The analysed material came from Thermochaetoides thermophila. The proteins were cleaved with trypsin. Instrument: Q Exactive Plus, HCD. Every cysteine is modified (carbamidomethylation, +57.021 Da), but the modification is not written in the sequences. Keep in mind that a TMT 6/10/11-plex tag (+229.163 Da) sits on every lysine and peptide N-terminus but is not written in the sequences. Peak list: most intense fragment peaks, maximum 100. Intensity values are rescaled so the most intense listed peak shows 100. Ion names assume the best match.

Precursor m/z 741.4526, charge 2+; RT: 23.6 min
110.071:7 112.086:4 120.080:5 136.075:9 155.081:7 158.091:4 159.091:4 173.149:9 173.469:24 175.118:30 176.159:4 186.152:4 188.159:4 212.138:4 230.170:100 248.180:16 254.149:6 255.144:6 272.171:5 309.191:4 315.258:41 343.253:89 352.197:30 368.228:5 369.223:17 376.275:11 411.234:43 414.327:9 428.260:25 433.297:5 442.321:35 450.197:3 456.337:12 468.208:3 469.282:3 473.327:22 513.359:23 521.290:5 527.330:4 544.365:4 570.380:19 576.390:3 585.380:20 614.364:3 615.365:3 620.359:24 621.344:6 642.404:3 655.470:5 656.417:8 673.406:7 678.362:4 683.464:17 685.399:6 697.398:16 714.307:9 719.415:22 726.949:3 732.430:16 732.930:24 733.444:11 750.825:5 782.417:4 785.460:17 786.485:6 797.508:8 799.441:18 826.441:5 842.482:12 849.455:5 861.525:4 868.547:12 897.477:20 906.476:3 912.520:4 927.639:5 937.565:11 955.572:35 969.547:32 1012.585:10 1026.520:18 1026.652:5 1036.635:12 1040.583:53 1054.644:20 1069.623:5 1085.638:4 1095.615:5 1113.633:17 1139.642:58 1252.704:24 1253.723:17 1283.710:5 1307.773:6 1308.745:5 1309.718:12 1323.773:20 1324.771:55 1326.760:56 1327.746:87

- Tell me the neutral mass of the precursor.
  Applying (m/z − 1.00728) × 2 yields 1480.891 Da.

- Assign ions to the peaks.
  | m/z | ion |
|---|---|
| 230.170 | tag ion |
| 343.253 | b1 |
| 1139.642 | y12 |
| 1040.583 | y11 |
| 411.234 | y4-NH3 |
| 315.258 | a1 |
| 442.321 | b2 |
| 955.572 | b8 |
| 969.547 | y10 |
| 175.118 | y1 |
| 428.260 | y4 |
| 513.359 | b3 |
| 1054.644 | b9 |
| 570.380 | b4 |
| 799.441 | y8 |
| 683.464 | b5 |
| 1036.635 | b9-H2O |
| 868.547 | b7 |
| 937.565 | b8-H2O |
| 414.327 | a2 |
| 797.508 | b6 |
| 155.081 | int. PG |
| 685.399 | y7 |
| 254.149 | int. VPG |
| 1307.773 | b12 |
| 655.470 | a5 |
| 1026.652 | a9 |
| 527.330 | y5 |
| 782.417 | y8-NH3 |
| 158.091 | y1-NH3 |
| 912.520 | y9 |
| 112.086 | immonium R-NH3 |
| 614.364 | y6 |

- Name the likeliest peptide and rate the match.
  LVAGINASVPGVR [high]

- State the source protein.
  Vacuolar protein sorting-associated protein 45 (CTHT_0023980, G0S539, Chaetomium thermophilum), residues 565 to 577.